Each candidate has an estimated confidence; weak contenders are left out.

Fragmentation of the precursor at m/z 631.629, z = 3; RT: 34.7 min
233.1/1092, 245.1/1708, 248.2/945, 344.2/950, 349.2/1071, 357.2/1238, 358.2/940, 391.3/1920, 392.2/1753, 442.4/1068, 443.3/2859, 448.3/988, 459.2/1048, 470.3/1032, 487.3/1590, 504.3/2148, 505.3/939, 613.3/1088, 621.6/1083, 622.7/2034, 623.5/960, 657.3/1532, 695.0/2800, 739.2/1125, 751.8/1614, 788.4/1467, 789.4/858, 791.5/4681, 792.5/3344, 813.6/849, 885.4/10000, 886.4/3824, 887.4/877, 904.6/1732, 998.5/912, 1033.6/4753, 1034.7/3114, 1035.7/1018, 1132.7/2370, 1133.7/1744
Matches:
1) EDFIFDKIPMEEHDK (99%)
Chemical formula: C85H125N19O28S
Theoretical neutral mass: 1891.8662 Da
Share of listed intensity explained: 41%
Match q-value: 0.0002
Precursor neutral mass: 1891.865 Da
Stretches of unproven order: E1-D2, D6-K7, E11-K15
Fragment assignments:
233.1/1092 (n/a), 245.1/1708 (b2), 248.2/945 (n/a), 344.2/950 (n/a), 349.2/1071 (n/a), 357.2/1238 (n/a), 358.2/940 (n/a), 391.3/1920 (n/a), 392.2/1753 (n/a), 442.4/1068 (n/a), 443.3/2859 (y7++), 448.3/988 (b7++), 459.2/1048 (n/a), 470.3/1032 (n/a), 487.3/1590 (b4-H2O), 504.3/2148 (n/a), 505.3/939 (n/a), 613.3/1088 (n/a), 621.6/1083 (y10++), 622.7/2034 (n/a), 623.5/960 (n/a), 657.3/1532 (y5), 695.0/2800 (y11++), 739.2/1125 (n/a), 751.8/1614 (y12++), 788.4/1467 (y6), 789.4/858 (y6 13C), 791.5/4681 (n/a), 792.5/3344 (n/a), 813.6/849 (n/a), 885.4/10000 (y7), 886.4/3824 (y7 13C), 887.4/877 (n/a), 904.6/1732 (n/a), 998.5/912 (y8), 1033.6/4753 (n/a), 1034.7/3114 (n/a), 1035.7/1018 (n/a), 1132.7/2370 (n/a), 1133.7/1744 (n/a)

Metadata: Sample conditions: organism: enrichment culture (Acetobacterium wieringae and Comamonas sp.); material: cells; medium: H2/bicarbonate minimal medium; treatment: no isoprene; time: 10 days. The protein sample was treated with trypsin for digestion. MS instrument: Orbitrap Fusion Lumos | fragmentation: HCD. Fragment tolerance: 0.5 m/z.